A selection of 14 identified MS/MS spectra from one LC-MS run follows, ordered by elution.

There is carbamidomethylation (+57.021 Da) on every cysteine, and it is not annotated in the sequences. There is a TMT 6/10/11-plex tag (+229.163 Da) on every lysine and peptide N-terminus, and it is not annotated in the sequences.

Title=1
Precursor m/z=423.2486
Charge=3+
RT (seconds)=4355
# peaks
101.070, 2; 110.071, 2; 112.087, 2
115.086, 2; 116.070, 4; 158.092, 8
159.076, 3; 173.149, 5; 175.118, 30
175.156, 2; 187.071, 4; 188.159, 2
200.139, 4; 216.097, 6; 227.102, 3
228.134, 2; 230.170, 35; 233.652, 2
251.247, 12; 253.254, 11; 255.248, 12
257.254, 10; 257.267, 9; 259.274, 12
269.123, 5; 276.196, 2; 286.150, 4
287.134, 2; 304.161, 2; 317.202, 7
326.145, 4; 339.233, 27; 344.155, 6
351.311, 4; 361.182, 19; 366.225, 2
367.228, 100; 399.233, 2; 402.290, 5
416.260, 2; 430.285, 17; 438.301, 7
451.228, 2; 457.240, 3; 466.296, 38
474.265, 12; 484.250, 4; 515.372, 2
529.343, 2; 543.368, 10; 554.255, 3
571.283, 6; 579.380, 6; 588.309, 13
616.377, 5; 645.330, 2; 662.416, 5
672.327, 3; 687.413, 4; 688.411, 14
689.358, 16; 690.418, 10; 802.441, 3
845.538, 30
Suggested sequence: HVLTNLGER
ID confidence: confident
Competing matches: none in contention
Calculated monoisotopic mass: 1266.7247 Da
Precursor mass error: -0.6 ppm
Ions assigned:
- y1 +R, 175.12
- y2 +E, 304.16
- y3 +G, 361.18
- y4 +L, 474.27
- y5 +N, 588.31
- y6 +T, 689.36
- y7 +L, 802.44
- b1 +H, 367.23
- b2 +V, 466.30
- b2 2+, 233.65
- b3 +L, 579.38
- y1-NH3, 158.09
- y2-H2O, 286.15
- y2-NH3, 287.13
- y3-NH3, 344.16
- y4-NH3, 457.24
- y5-NH3, 571.28
- y6-NH3, 672.33
- b4-H2O, 662.42
- a1, 339.23
- a2, 438.30
- internal GE-CO, 159.08
- internal GE, 187.07
- internal NL-CO, 200.14
- internal TN, 216.10
- internal NL, 228.13
- Imm-H, 110.07
- Imm-R-NH3, 112.09
- cleaved tag, 230.17

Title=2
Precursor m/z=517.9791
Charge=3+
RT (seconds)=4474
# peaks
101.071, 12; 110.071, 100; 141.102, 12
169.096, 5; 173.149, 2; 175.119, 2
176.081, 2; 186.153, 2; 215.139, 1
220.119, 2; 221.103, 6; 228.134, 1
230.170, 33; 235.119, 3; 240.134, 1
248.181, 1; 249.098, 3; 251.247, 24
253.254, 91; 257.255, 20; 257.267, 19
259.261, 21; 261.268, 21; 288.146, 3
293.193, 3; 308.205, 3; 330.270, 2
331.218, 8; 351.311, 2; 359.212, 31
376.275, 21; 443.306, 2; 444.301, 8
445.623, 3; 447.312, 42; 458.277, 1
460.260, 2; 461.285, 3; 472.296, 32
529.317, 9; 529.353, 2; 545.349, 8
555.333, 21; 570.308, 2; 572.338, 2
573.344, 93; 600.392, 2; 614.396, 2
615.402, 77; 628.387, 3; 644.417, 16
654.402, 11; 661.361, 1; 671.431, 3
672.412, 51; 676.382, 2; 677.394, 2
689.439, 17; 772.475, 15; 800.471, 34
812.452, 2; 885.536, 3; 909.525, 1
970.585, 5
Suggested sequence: EITVQHPAAK
ID confidence: confident
Competing matches: none in contention
Calculated monoisotopic mass: 1550.9186 Da
Precursor mass error: -2.0 ppm
Ions assigned:
- y1 +K, 376.28
- y2 +A, 447.31
- y4 +PA, 615.40
- y4 2+, 308.21
- b1 +E, 359.21
- b2 +I, 472.30
- b3 +T, 573.34
- b4 +V, 672.41
- b5 +Q, 800.47
- b3-H2O, 555.33
- b4-H2O, 654.40
- b6-H2O 2+, 460.26
- a1, 331.22
- a2, 444.30
- a3, 545.35
- a4, 644.42
- a5, 772.48
- internal PA-CO, 141.10
- internal PA, 169.10
- internal IT, 215.14
- internal VQ, 228.13
- internal HP, 235.12
- internal PAA, 240.13
- Imm-Q, 101.07
- Imm-H, 110.07
- cleaved tag, 230.17

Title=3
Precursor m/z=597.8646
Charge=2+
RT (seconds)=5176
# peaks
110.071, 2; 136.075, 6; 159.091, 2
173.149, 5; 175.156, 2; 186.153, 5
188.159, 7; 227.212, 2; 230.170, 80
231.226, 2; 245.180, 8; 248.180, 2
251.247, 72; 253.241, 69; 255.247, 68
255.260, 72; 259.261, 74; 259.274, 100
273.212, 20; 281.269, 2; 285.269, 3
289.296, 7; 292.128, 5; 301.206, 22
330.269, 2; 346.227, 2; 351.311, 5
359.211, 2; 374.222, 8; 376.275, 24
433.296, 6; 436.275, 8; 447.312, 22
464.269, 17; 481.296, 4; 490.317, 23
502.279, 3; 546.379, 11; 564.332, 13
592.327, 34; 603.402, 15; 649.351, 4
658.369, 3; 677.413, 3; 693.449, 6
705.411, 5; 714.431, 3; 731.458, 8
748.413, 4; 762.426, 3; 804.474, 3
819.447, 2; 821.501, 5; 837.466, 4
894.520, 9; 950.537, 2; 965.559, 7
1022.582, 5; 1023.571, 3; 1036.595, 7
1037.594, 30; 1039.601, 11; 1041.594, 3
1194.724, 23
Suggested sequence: AYQIGGK
ID confidence: confident
Competing matches: none in contention
Calculated monoisotopic mass: 1193.7174 Da
Precursor mass error: -2.3 ppm
Ions assigned:
- y1 +K, 376.28
- y2 +G, 433.30
- y3 +G, 490.32
- y4 +I, 603.40
- y5 +Q, 731.46
- y6 +Y, 894.52
- b1 +A, 301.21
- b2 +Y, 464.27
- b3 +Q, 592.33
- b4 +I, 705.41
- b5 +G, 762.43
- b6 +G, 819.45
- y5-NH3, 714.43
- a1, 273.21
- a2, 436.28
- a3, 564.33
- a4, 677.41
- prec, 1194.72
- Imm-Y, 136.08
- cleaved tag, 230.17

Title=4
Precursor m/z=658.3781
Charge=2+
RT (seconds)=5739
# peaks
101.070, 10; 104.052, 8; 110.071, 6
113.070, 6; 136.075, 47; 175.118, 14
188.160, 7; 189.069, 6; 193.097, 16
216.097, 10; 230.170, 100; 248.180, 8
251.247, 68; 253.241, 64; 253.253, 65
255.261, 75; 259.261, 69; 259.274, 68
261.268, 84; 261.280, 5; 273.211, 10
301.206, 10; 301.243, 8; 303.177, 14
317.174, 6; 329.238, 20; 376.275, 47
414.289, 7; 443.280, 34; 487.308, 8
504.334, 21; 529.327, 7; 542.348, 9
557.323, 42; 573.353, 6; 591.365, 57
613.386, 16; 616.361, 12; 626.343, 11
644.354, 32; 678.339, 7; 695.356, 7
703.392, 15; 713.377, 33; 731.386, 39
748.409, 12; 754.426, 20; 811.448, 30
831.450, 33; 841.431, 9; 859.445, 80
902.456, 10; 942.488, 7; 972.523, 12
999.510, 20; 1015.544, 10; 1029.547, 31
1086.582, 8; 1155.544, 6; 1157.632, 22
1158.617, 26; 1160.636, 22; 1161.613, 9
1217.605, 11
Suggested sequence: ALQALTGEQR
ID confidence: fairly confident
Competing matches: none in contention
Calculated monoisotopic mass: 1314.7459 Da
Precursor mass error: -3.2 ppm
Ions assigned:
- y1 +R, 175.12
- y2 +Q, 303.18
- y8, 902.46
- y9 +L, 1015.54
- b1 +A, 301.21
- b2 +L, 414.29
- b3 +Q, 542.35
- b4 +A, 613.39
- a1, 273.21
- Imm-Q, 101.07
- cleaved tag, 230.17

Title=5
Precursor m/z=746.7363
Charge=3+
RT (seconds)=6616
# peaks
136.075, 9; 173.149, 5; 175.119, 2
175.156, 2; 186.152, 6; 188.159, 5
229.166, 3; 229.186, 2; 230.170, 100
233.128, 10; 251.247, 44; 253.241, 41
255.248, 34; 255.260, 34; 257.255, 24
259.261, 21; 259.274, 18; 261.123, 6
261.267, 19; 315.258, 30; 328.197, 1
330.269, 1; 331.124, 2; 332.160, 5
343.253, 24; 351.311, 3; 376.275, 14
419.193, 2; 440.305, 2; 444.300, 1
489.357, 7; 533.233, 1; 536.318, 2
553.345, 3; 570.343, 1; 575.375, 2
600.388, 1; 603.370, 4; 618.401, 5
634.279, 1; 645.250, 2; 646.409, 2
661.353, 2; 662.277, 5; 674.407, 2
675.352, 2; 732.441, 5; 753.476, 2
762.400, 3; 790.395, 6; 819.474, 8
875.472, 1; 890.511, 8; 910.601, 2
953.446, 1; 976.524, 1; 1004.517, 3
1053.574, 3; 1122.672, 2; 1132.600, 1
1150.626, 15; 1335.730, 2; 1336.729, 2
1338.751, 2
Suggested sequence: LTCGEYYPDKPPIAR
ID confidence: fairly confident
Competing matches: none in contention
Calculated monoisotopic mass: 2237.1920 Da
Precursor mass error: -2.2 ppm
Ions assigned:
- y1 +R, 175.12
- y5, 553.35
- y6 +K, 910.60
- y8 +PD, 1122.67
- b1 +L, 343.25
- b2 +T, 444.30
- b4 +CG, 661.35
- b5 +E, 790.40
- y5-NH3, 536.32
- a1, 315.26
- a5, 762.40
- Imm-Y, 136.08
- cleaved tag, 230.17
Likely co-fragmented peptide: LPYASNEIK, charge 2, m/z 746.94; its peaks: y1 376.28, b2 440.31, y2 489.36, b3 603.37, y3 618.40, b4 674.41, y4 732.44, y5 819.47, y6 890.51, b7 1004.52, y7 1053.57, y8 1150.63

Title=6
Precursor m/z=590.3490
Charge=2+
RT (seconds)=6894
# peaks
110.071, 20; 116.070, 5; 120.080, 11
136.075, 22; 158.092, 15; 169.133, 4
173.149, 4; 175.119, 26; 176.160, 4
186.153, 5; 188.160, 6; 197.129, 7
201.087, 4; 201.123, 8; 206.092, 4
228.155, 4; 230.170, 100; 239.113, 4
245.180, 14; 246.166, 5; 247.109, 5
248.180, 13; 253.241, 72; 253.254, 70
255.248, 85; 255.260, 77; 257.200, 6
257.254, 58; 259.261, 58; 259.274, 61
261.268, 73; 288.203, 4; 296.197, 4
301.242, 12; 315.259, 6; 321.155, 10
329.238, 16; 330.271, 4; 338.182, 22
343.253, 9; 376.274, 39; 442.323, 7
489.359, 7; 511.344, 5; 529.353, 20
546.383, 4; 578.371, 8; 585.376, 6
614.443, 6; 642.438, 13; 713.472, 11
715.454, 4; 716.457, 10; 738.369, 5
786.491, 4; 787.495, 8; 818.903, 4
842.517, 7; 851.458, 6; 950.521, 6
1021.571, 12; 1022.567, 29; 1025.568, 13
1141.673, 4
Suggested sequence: VISLAEYR
ID confidence: confident
Competing matches: none in contention
Calculated monoisotopic mass: 1178.6862 Da
Precursor mass error: -2.3 ppm
Ions assigned:
- y1 +R, 175.12
- y2 +Y, 338.18
- y6, 738.37
- y7 +I, 851.46
- b1 +V, 329.24
- b2 +I, 442.32
- b3 +S, 529.35
- b4 +L, 642.44
- b5 +A, 713.47
- b6 +E, 842.52
- y1-NH3, 158.09
- y2-NH3, 321.16
- b3-H2O, 511.34
- a1, 301.24
- a4, 614.44
- Imm-Y, 136.08
- cleaved tag, 230.17

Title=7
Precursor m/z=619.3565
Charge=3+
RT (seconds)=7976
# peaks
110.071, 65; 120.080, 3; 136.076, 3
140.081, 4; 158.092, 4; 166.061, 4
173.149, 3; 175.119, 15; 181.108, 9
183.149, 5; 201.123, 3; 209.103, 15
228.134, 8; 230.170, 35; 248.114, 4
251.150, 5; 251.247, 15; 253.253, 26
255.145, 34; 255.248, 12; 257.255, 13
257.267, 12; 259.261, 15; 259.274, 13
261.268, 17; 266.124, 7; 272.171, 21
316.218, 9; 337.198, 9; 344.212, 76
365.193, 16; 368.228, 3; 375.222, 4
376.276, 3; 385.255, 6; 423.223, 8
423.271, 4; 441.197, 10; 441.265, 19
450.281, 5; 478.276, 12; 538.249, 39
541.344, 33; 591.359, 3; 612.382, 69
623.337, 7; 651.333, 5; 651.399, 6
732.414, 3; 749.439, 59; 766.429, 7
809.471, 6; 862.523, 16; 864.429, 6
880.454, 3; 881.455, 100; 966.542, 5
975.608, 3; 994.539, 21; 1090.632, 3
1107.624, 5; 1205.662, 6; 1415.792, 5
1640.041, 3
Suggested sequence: NPPIDDIIHAGVIPR
ID confidence: confident
Competing matches: none in contention
Calculated monoisotopic mass: 1855.0519 Da
Precursor mass error: -2.3 ppm
Ions assigned:
- y1 +R, 175.12
- y2 +P, 272.17
- y3 +I, 385.26
- y5 +GV, 541.34
- y6 +A, 612.38
- y7 +H, 749.44
- y7 2+, 375.22
- y8 +I, 862.52
- y9 +I, 975.61
- y10 +D, 1090.63
- y11 +D, 1205.66
- y13 +PI, 1415.79
- b1 +N, 344.21
- b2 +P, 441.27
- b4 +PI, 651.40
- b5 +D, 766.43
- b6 +D, 881.46
- b7 +I, 994.54
- b8 +I, 1107.62
- y1-NH3, 158.09
- y2-NH3, 255.15
- y3-NH3, 368.23
- y7-NH3, 732.41
- b6-NH3, 864.43
- a1, 316.22
- a7, 966.54
- internal HA-CO, 181.11
- internal HA, 209.10
- internal AGV, 228.13
- internal IH, 251.15
- internal HAG, 266.12
- internal HAGV, 365.19
- internal PPID, 423.22
- internal PIDD, 441.20
- internal PPIDD, 538.25
- internal PPIDDI, 651.33
- Imm-H, 110.07
- cleaved tag, 230.17

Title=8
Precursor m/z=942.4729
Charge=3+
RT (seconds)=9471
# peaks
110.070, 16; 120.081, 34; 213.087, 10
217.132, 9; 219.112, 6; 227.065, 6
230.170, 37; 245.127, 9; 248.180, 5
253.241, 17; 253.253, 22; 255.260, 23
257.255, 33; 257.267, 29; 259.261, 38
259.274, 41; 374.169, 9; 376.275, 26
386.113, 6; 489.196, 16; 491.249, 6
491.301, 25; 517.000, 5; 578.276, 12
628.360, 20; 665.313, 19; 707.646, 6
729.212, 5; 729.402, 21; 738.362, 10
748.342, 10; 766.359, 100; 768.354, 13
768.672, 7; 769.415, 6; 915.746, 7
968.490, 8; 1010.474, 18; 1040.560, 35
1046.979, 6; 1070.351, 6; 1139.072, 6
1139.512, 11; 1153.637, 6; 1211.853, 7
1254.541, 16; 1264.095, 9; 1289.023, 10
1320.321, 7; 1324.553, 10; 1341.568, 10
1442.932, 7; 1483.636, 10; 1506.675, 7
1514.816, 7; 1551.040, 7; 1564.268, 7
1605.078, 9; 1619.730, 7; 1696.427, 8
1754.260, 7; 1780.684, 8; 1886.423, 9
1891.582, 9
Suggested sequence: TCSSTPFEDSFALIPDVTHDK
ID confidence: confident
Competing matches: none in contention
Calculated monoisotopic mass: 2824.3995 Da
Precursor mass error: -0.9 ppm
Ions assigned:
- y1 +K, 376.28
- y2 +D, 491.30
- y3 +H, 628.36
- y4 +T, 729.40
- y7 +PDV, 1040.56
- y8 +I, 1153.64
- b2 +TC, 491.25
- b3 +S, 578.28
- b4 +S, 665.31
- b5 +T, 766.36
- b7 +PF, 1010.47
- b8 +E, 1139.51
- b9 +D, 1254.54
- b10 +S, 1341.57
- b5-H2O, 748.34
- a5, 738.36
- internal PD, 213.09
- internal PF-CO, 217.13
- internal FA, 219.11
- internal PF, 245.13
- internal PFE, 374.17
- internal PFED, 489.20
- Imm-H, 110.07
- Imm-F, 120.08
- cleaved tag, 230.17

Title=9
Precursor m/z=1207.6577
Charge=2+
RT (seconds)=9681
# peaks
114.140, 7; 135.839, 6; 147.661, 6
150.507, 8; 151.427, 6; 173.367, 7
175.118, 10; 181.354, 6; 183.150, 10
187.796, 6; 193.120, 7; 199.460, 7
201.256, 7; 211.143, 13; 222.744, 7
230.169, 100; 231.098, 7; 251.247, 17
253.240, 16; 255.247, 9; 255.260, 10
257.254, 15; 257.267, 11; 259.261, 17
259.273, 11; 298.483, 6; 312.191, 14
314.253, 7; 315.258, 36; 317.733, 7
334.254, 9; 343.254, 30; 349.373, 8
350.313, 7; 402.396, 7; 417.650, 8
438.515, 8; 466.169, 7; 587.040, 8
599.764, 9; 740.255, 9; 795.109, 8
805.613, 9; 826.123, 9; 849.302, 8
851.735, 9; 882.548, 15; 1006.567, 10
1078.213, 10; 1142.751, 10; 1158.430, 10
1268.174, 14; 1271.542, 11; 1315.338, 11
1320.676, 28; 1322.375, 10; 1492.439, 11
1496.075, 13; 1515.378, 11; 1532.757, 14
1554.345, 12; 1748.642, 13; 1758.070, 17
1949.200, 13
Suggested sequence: IPLTEVPDGQEVQTFTVGVR
ID confidence: fairly confident
Competing matches: none in contention
Calculated monoisotopic mass: 2413.3056 Da
Precursor mass error: -2.0 ppm
Ions assigned:
- y1 +R, 175.12
- y9, 1006.57
- y12 +GQE, 1320.68
- y14 +PD, 1532.76
- b1 +I, 343.25
- b6, 882.55
- a1, 315.26
- cleaved tag, 230.17

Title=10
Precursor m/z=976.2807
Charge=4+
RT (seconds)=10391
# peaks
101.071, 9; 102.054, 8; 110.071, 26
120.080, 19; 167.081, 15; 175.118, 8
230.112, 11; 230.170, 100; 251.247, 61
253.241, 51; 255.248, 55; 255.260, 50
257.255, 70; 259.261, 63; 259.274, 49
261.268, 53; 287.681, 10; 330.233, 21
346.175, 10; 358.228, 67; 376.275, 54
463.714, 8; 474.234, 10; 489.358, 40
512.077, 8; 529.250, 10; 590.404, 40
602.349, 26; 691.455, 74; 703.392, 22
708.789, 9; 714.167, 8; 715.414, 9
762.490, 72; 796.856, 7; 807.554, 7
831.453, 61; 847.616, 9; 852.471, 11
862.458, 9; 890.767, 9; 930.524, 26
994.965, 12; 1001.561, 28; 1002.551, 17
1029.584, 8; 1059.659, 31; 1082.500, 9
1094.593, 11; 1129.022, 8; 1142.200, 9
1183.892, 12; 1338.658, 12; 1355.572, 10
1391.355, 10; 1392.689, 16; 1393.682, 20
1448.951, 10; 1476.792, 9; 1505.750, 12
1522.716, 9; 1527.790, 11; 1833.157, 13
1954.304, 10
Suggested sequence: QPFTQVAFDEIHLKEDIEEDPSLATTLK
ID confidence: fairly confident
Competing matches: none in contention
Calculated monoisotopic mass: 3901.0969 Da
Precursor mass error: -0.8 ppm
Ions assigned:
- y1 +K, 376.28
- y2 +L, 489.36
- y3 +T, 590.40
- y4 +T, 691.46
- y5 +A, 762.49
- y8 +PSL, 1059.66
- b1 +Q, 358.23
- b3 +PF, 602.35
- b4 +T, 703.39
- b5 +Q, 831.45
- b6 +V, 930.52
- b7 +A, 1001.56
- b10 +FDE, 1392.69
- b22-NH3 2+, 1505.75
- a1, 330.23
- internal TQ, 230.11
- internal PFT, 346.18
- internal PFTQ, 474.23
- internal LKED, 715.41
- Imm-Q, 101.07
- Imm-E, 102.05
- Imm-H, 110.07
- Imm-F, 120.08
- cleaved tag, 230.17
- b10 isotope, 1393.68

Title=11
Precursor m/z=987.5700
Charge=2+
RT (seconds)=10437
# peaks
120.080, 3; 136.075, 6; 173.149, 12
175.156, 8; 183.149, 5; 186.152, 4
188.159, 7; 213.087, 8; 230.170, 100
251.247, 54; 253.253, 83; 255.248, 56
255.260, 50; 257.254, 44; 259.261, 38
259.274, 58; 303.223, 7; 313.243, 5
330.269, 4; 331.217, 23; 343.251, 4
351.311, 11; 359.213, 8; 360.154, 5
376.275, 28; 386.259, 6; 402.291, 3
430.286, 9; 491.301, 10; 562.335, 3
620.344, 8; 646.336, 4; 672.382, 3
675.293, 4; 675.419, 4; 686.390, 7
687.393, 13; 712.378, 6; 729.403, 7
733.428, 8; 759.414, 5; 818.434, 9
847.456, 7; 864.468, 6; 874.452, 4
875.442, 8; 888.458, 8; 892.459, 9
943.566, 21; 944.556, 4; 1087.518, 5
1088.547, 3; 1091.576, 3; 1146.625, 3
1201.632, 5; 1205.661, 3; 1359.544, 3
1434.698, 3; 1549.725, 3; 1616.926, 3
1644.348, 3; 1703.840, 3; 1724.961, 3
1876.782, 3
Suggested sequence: EWTLEAGALVLADK
ID confidence: fairly confident
Competing matches: none in contention
Calculated monoisotopic mass: 1973.1239 Da
Precursor mass error: +0.8 ppm
Ions assigned:
- y1 +K, 376.28
- y2 +D, 491.30
- y3 +A, 562.34
- y4 +L, 675.42
- b1 +E, 359.21
- b3 +WT, 646.34
- b4 +L, 759.41
- b5 +E, 888.46
- a1, 331.22
- cleaved tag, 230.17

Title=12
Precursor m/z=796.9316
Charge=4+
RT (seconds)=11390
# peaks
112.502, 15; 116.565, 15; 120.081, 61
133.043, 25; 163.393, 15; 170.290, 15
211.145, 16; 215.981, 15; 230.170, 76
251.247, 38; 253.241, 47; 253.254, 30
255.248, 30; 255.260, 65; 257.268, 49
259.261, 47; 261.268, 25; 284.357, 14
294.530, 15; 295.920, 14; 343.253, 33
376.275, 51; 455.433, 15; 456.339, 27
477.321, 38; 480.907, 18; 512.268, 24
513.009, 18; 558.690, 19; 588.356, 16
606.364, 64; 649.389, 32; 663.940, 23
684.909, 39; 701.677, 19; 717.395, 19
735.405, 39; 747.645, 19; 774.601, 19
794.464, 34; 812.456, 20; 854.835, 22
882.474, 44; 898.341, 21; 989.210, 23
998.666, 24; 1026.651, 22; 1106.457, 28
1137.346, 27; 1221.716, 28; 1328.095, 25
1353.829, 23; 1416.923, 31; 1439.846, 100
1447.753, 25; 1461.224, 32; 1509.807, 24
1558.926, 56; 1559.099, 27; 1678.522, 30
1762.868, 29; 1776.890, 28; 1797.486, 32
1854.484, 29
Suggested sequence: LIPKEEEAAFCQITDVFEETK
ID confidence: confident
Competing matches: none in contention
Calculated monoisotopic mass: 3183.6982 Da
Precursor mass error: -0.3 ppm
Ions assigned:
- y1 +K, 376.28
- y2 +T, 477.32
- y3 +E, 606.36
- y4 +E, 735.41
- y5 +F, 882.47
- b1 +L, 343.25
- b2 +I, 456.34
- b7 2+, 649.39
- b8 2+ +A, 684.91
- b9 +A, 1439.85
- y3-H2O, 588.36
- y4-H2O, 717.40
- Imm-F, 120.08
- Imm-C(cam), 133.04
- cleaved tag, 230.17

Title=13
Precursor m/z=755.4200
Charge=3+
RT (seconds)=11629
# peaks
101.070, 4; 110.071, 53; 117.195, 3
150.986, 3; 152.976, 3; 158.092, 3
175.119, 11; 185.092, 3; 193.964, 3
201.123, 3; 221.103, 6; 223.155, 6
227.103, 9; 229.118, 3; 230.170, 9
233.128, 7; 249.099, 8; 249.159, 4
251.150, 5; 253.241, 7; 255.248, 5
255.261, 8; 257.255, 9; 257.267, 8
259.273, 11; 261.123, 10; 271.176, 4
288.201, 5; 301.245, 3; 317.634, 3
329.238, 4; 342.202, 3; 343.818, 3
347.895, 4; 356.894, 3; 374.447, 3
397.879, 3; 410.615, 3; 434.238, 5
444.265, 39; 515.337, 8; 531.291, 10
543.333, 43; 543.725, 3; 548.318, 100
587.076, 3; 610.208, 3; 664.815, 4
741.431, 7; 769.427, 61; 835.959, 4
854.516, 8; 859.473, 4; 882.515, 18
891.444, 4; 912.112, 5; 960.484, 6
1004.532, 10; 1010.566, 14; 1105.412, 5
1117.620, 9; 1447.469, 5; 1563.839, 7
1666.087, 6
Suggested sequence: VDVPEIQHLLDLDPYLR
ID confidence: confident
Competing matches: none in contention
Calculated monoisotopic mass: 2263.2415 Da
Precursor mass error: -1.5 ppm
Ions assigned:
- y1 +R, 175.12
- y2 +L, 288.20
- y4 +PY, 548.32
- y7 +DLD, 891.44
- y8 +L, 1004.53
- y9 +L, 1117.62
- b1 +V, 329.24
- b2 +D, 444.27
- b3 +V, 543.33
- b5 +PE, 769.43
- b6 +I, 882.52
- b7 +Q, 1010.57
- y1-NH3, 158.09
- y2-NH3, 271.18
- y3-NH3, 434.24
- y4-NH3, 531.29
- a1, 301.25
- a3, 515.34
- a5, 741.43
- a6, 854.52
- internal LD-CO, 201.12
- internal HL-CO, 223.16
- internal PE, 227.10
- internal LD, 229.12
- internal PY-CO, 233.13
- internal HL, 251.15
- internal PY, 261.12
- internal LLD, 342.20
- Imm-Q, 101.07
- Imm-H, 110.07
- cleaved tag, 230.17

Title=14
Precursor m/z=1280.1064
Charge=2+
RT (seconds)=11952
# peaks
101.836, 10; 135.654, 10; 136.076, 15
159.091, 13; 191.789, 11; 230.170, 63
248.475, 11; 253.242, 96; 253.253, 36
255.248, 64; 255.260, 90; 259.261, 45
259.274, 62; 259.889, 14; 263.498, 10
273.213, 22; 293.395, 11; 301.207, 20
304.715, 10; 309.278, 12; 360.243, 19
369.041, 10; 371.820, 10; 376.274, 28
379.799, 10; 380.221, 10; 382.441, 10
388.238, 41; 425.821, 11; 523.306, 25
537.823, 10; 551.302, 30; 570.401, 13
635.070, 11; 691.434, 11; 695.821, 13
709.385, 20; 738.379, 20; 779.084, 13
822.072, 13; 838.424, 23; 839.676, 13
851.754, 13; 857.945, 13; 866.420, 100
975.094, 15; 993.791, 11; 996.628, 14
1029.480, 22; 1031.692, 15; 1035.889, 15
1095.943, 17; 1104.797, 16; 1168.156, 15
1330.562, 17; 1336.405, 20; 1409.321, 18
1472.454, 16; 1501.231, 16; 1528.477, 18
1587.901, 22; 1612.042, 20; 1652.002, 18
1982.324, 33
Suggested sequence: ASYWEYVYEDSMDMIAK
ID confidence: fairly confident
Competing matches: none in contention
Calculated monoisotopic mass: 2558.2115 Da
Precursor mass error: -5.2 ppm
Ions assigned:
- y1 +K, 376.27
- y4 +MIA, 691.43
- b1 +A, 301.21
- b2 +S, 388.24
- b3 +Y, 551.30
- b5 +WE, 866.42
- b6 +Y, 1029.48
- a1, 273.21
- a2, 360.24
- a3, 523.31
- a5, 838.42
- Imm-Y, 136.08
- Imm-W, 159.09
- cleaved tag, 230.17

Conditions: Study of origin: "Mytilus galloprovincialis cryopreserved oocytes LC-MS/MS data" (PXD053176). Biological source: Mytilus galloprovincialis. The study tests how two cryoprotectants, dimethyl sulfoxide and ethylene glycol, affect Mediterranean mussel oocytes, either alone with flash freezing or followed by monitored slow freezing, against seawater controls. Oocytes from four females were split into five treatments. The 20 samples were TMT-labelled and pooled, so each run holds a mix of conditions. Experimental condition: material: oocytes; multiplexed conditions: seawater control, DMSO 1.5 M, ethylene glycol 1.5 M, each cryoprotectant with flash freezing or monitored slow freezing; fraction: 5. Proteins were cut into peptides with trypsin. Tandem mass spectra were obtained on LTQ Orbitrap Elite.